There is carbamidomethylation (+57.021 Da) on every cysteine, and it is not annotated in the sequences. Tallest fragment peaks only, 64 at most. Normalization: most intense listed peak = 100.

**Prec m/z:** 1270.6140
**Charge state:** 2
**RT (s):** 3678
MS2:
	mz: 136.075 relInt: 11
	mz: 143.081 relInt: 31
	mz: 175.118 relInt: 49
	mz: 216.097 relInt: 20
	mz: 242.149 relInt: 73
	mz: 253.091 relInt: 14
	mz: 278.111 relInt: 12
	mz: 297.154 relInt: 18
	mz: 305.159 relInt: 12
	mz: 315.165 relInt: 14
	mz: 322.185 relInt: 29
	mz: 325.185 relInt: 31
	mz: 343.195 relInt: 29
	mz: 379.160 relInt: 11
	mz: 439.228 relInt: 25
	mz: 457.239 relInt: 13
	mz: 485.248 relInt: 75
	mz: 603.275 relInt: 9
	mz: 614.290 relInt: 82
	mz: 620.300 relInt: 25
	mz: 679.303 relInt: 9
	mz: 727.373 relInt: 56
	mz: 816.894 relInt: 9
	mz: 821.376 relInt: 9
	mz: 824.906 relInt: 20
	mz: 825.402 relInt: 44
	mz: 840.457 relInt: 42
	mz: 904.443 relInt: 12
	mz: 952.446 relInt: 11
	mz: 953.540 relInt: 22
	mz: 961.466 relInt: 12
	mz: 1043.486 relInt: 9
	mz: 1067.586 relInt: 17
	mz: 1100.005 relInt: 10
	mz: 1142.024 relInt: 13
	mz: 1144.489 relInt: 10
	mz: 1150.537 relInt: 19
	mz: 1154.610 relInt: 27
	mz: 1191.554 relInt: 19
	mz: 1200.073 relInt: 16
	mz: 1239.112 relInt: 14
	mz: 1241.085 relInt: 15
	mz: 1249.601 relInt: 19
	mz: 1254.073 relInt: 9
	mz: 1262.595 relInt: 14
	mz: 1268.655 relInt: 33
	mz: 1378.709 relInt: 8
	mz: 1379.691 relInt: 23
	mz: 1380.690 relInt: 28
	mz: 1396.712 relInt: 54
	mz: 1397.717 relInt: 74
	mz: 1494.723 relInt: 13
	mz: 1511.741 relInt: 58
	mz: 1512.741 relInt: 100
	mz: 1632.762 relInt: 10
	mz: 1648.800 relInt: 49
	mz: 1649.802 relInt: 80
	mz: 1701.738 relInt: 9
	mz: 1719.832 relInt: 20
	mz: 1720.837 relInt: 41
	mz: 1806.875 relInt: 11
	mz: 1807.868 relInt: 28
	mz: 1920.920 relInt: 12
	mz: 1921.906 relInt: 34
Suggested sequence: [+43.0058]-VVTNYNSAHDQNSNLLIEYFR (almost certain)
Mods: carbamylation on the N-terminus; Precursor mass error: +1.7 ppm; Intensity explained: 81%; Cleavages seen: 20 of 20; Organism: Homo sapiens; Precursor neutral mass: 2539.213 Da; Stretches of unproven order: none
Peak annotations: {"136.075": "immonium Y", "143.081": "b1", "175.118": "y1", "216.097": "internal-TN", "242.149": "b2", "253.091": "internal-HD", "278.111": "internal-NY", "297.154": "internal-VTN-18", "305.159": "y2-17", "315.165": "internal-VTN", "322.185": "y2", "325.185": "b3-18", "343.195": "b3", "379.160": "internal-TNY", "439.228": "b4-18", "457.239": "b4", "485.248": "y3", "603.275": "b5-17", "614.290": "y4", "620.300": "b5", "727.373": "y5", "821.376": "b7", "824.906": "y13^2+", "840.457": "y6", "952.446": "y16-17^2+", "953.540": "y7", "1067.586": "y8", "1144.489": "b10", "1154.610": "y9", "1268.655": "y10", "1378.709": "y11-18", "1379.691": "y11-17", "1380.690": "y11-17 13C", "1396.712": "y11", "1397.717": "y11 13C", "1494.723": "y12-17", "1511.741": "y12", "1512.741": "y12 13C", "1648.800": "y13", "1649.802": "y13 13C", "1719.832": "y14", "1720.837": "y14 13C", "1806.875": "y15", "1920.920": "y16"}

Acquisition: The sample material stems from Homo sapiens. Sample conditions: clinical group: histologically normal; time: fetal; material: testis; extract: basic reversed-phase peptide fractionation; method: basic reversed-phase fractionation, LTQ Orbitrap Elite; fraction: 24. Digestion enzyme: trypsin. Acquired with HCD fragmentation.